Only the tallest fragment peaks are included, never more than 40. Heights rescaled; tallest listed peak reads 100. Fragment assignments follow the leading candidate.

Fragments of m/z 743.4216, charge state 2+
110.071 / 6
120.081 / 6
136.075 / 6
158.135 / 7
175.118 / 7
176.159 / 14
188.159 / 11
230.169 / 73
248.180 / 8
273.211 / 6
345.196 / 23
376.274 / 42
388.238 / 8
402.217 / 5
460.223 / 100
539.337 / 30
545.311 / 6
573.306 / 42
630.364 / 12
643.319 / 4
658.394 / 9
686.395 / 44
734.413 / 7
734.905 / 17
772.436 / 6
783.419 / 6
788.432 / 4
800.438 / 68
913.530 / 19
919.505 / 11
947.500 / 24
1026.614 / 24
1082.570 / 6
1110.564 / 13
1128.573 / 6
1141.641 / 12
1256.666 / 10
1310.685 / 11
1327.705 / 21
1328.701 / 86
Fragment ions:
376.274: y1
539.337: y2
913.530: y5
1026.614: y6
1141.641: y7
345.196: b1
460.223: b2
573.306: b3
686.395: b4
800.438: b5
947.500: b6
1110.564: b7
545.311: a3
658.394: a4
772.436: a5
919.505: a6
1082.570: a7
734.413: parent-H2O++
734.905: parent-NH3++
120.081: Imm-F
136.075: Imm-Y
230.169: tag ion
Candidate: (+229.16)-DDLLNFYK(+229.16), 0.99
Mods: a TMT 6/10/11-plex tag on the N-terminus and a TMT 6/10/11-plex tag on K8 | Molecular formula: C64[13C]8H110N12[15N]2O19 | Mass error: +0.4 ppm | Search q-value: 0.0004 | Protein match: Insulin-degrading enzyme (NEMVEDRAFT_v1g230057, A7SEX7) | Species: Nematostella vectensis | Order not shown by the fragments: none

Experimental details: organism=Nematostella vectensis. The sample: material: decellularized mesoglea (extracellular matrix). Digest: trypsin. The instrument was Q Exactive.